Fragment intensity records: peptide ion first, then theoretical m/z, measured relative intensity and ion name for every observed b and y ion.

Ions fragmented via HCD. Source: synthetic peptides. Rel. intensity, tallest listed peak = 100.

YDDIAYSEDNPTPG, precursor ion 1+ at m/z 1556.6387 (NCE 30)
peak(173.092, 100) y2 / peak(371.193, 32) y4 / peak(394.124, 75) b3 / peak(578.246, 47) b5 / peak(741.309, 13) b6 / peak(1072.411, 15) b9

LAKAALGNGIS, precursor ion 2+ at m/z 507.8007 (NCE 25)
peak(106.050, 9) y1 / peak(185.128, 8) b2 / peak(219.134, 6) y2 / peak(276.155, 2) y3 / peak(313.223, 2) b3 / peak(370.227, 6) b8++
peak(384.261, 6) b4 / peak(398.737, 49) b9++ / peak(447.220, 4) y5 / peak(455.298, 16) b5 / peak(560.304, 5) y6 / peak(568.382, 17) b6
peak(625.403, 4) b7 / peak(631.341, 1) y7 / peak(702.378, 2) y8 / peak(739.446, 6) b8 / peak(796.468, 100) b9 / peak(830.473, 8) y9
peak(901.510, 3) y10 / peak(909.552, 6) b10

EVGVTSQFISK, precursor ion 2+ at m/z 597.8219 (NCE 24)
peak(147.113, 2) y1 / peak(229.118, 16) b2 / peak(234.145, 12) y2 / peak(286.140, 9) b3 / peak(347.229, 4) y3 / peak(385.208, 7) b4
peak(405.721, 4) y7++ / peak(455.256, 1) y8++ / peak(483.766, 2) y9++ / peak(486.256, 1) b5 / peak(494.297, 5) y4 / peak(533.301, 2) y10++
peak(573.288, 1) b6 / peak(622.356, 5) y5 / peak(701.346, 1) b7 / peak(709.388, 25) y6 / peak(810.436, 100) y7 / peak(848.415, 1) b8
peak(909.504, 4) y8 / peak(961.499, 1) b9 / peak(966.525, 55) y9 / peak(1065.594, 1) y10

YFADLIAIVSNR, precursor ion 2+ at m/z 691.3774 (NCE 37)
peak(175.119, 16) y1 / peak(289.162, 5) y2 / peak(311.139, 40) b2 / peak(376.194, 18) y3 / peak(382.176, 8) b3 / peak(475.262, 26) y4
peak(497.203, 16) b4 / peak(588.346, 31) y5 / peak(610.287, 4) b5 / peak(659.383, 100) y6 / peak(723.371, 1) b6 / peak(772.468, 67) y7
peak(794.408, 1) b7 / peak(885.552, 36) y8 / peak(1000.579, 32) y9 / peak(1071.616, 65) y10 / peak(1218.684, 7) y11

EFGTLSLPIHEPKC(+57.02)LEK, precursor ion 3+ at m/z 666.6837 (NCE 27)
peak(147.113, 18) y1 / peak(276.155, 4) y2 / peak(277.118, 8) b2 / peak(435.187, 3) b4 / peak(520.763, 9) y8++ / peak(625.832, 63) y10++
peak(677.365, 4) y5 / peak(682.374, 27) y11++ / peak(725.390, 4) b13++ / peak(725.890, 100) y12++ / peak(774.418, 11) y6 / peak(782.432, 55) y13++
peak(832.956, 16) y14++ / peak(861.466, 67) y15++ / peak(903.460, 6) y7 / peak(1040.519, 4) y8 / peak(1250.656, 9) y10

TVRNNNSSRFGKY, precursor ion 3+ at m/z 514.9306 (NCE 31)
peak(182.081, 25) y1 / peak(201.123, 2) b2 / peak(293.159, 1) b5++ / peak(310.176, 1) y2 / peak(350.180, 3) b6++ / peak(357.224, 1) b3
peak(367.198, 1) y3 / peak(379.203, 1) y6++ / peak(393.696, 2) b7++ / peak(422.719, 1) y7++ / peak(437.212, 1) b8++ / peak(471.267, 1) b4
peak(479.741, 1) y8++ / peak(514.266, 1) y4 / peak(515.263, 100) b9++ / peak(585.310, 6) b5 / peak(588.797, 1) b10++ / peak(593.784, 1) y10++
peak(617.308, 9) b11++ / peak(670.367, 1) y5 / peak(671.834, 6) y11++ / peak(681.355, 61) b12++ / peak(699.353, 3) b6 / peak(721.368, 2) y12++
peak(757.399, 5) y6 / peak(786.385, 1) b7 / peak(844.431, 5) y7 / peak(958.474, 1) y8

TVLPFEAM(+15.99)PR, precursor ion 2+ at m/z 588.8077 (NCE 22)
peak(175.119, 1) y1 / peak(201.123, 45) b2 / peak(272.172, 2) y2 / peak(314.207, 27) b3 / peak(383.681, 1) y6++ / peak(411.260, 1) b4
peak(419.207, 1) y3 / peak(432.208, 100) y7++ / peak(488.750, 71) y8++ / peak(490.244, 3) y4 / peak(538.284, 1) y9++ / peak(558.329, 1) b5
peak(619.287, 2) y5 / peak(687.371, 1) b6 / peak(758.408, 1) b7 / peak(766.355, 3) y6 / peak(863.408, 51) y7 / peak(905.444, 1) b8
peak(976.492, 8) y8

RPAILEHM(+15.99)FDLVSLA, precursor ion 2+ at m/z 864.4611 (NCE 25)
peak(203.139, 3) y2 / peak(254.161, 4) b2 / peak(290.171, 3) y3 / peak(325.198, 1) b3 / peak(389.239, 2) y4 / peak(409.238, 1) b7++
peak(438.282, 3) b4 / peak(482.755, 6) b8++ / peak(502.324, 2) y5 / peak(551.366, 3) b5 / peak(556.289, 5) b9++ / peak(613.803, 57) b10++
peak(670.345, 98) b11++ / peak(680.409, 6) b6 / peak(719.879, 100) b12++ / peak(763.395, 62) b13++ / peak(764.419, 1) y7 / peak(817.468, 6) b7
peak(819.937, 20) b14++ / peak(964.503, 3) b8 / peak(1048.513, 2) y9 / peak(1111.572, 2) b9 / peak(1226.599, 3) b10 / peak(1290.640, 1) y11
peak(1339.683, 3) b11 / peak(1438.751, 4) b12 / peak(1474.761, 1) y13

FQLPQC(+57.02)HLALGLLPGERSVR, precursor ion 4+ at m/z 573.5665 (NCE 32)
peak(175.119, 16) y1 / peak(259.164, 4) y4++ / peak(276.134, 100) b2 / peak(305.179, 1) y8+++ / peak(361.219, 2) y3 / peak(389.218, 11) b3
peak(400.722, 8) y7++ / peak(457.264, 5) y8++ / peak(506.635, 3) y14+++ / peak(513.806, 2) y9++ / peak(542.317, 19) y10++ / peak(559.979, 3) y15+++
peak(598.859, 14) y11++ / peak(602.665, 2) y16+++ / peak(634.378, 34) y12++ / peak(635.016, 54) y17+++ / peak(672.711, 16) y18+++ / peak(690.920, 20) y13++
peak(703.385, 2) y6 / peak(759.449, 14) y14++ / peak(800.437, 4) y7 / peak(839.464, 14) y15++ / peak(903.494, 6) y16++ / peak(952.020, 2) y17++

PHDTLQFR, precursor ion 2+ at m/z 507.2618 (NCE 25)
peak(175.119, 4) y1 / peak(235.119, 48) b2 / peak(322.187, 1) y2 / peak(350.146, 7) b3 / peak(450.246, 5) y3 / peak(451.194, 2) b4
peak(458.735, 100) y7++ / peak(563.330, 4) y4 / peak(564.278, 1) b5 / peak(664.378, 18) y5 / peak(692.336, 1) b6 / peak(779.405, 80) y6
peak(839.405, 1) b7 / peak(916.464, 10) y7

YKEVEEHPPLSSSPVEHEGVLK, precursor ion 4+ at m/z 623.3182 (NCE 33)
peak(147.113, 56) y1 / peak(211.108, 4) b3++ / peak(228.134, 9) y6+++ / peak(260.197, 34) y2 / peak(292.166, 42) b2 / peak(341.698, 19) y6++
peak(406.219, 10) y7++ / peak(416.287, 20) y4 / peak(421.208, 27) b3 / peak(458.214, 10) b7++ / peak(493.600, 8) y14+++ / peak(504.280, 56) y9++
peak(520.277, 8) b4 / peak(525.951, 100) y15+++ / peak(545.329, 22) y5 / peak(547.796, 17) y10++ / peak(611.809, 7) b10++ / peak(614.651, 6) y17+++
peak(634.828, 14) y12++ / peak(649.315, 11) b17+++ / peak(649.319, 11) b5 / peak(657.665, 6) y18+++ / peak(682.388, 46) y6 / peak(690.688, 14) y19+++
peak(691.370, 24) y13++ / peak(692.329, 5) b18+++ / peak(698.841, 5) b12++ / peak(711.336, 21) b19+++ / peak(739.896, 32) y14++ / peak(742.357, 25) b13++
peak(744.359, 10) b20+++ / peak(776.401, 7) y21+++ / peak(778.362, 13) b6 / peak(788.422, 71) y15++ / peak(811.431, 42) y7 / peak(840.417, 7) b15++
peak(856.952, 8) y16++ / peak(910.499, 17) y8 / peak(915.421, 42) b7 / peak(1007.552, 35) y9